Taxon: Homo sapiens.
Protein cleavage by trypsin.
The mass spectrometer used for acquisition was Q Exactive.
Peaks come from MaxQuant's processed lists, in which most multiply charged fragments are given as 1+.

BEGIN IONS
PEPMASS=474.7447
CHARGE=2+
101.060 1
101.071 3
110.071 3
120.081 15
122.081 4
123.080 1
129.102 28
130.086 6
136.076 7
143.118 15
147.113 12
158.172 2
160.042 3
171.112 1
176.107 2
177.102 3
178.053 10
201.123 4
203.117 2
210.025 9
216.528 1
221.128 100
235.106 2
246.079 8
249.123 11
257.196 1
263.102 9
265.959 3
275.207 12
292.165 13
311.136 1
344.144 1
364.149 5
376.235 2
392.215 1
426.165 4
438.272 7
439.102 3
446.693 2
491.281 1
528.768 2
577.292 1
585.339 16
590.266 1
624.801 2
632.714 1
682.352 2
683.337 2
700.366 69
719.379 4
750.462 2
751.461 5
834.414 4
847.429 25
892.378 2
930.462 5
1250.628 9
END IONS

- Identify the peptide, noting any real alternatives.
  TFDFYKK
ID confidence: 0.99

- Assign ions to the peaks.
    120.081 imm(F)
  129.102 y1-H2O
  130.086 y1-NH3
  136.076 imm(Y)
  147.113 y1
  221.128 a2
  235.106 int FD-CO
  249.123 b2
  257.196 y2-H2O
  263.102 int FD
  275.207 y2
  292.165 int YK
  311.136 int FY
  364.149 b3
  426.165 int DFY
  438.272 y3
  585.339 y4
  682.352 y5-H2O
  683.337 y5-NH3
  700.366 y5
  847.429 y6

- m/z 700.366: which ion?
  m/z 700.366 is identified as y5, representing the last 5 residues (DFYKK), charge 1+.

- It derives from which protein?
  Large ribosomal subunit protein mL38 (MRPL38, Q96DV4), residues 300 to 306.

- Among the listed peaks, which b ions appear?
  b2 and b3.

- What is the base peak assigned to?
  m/z 221.128: a2, the first 2 residues (TF), charge 1+, minus CO.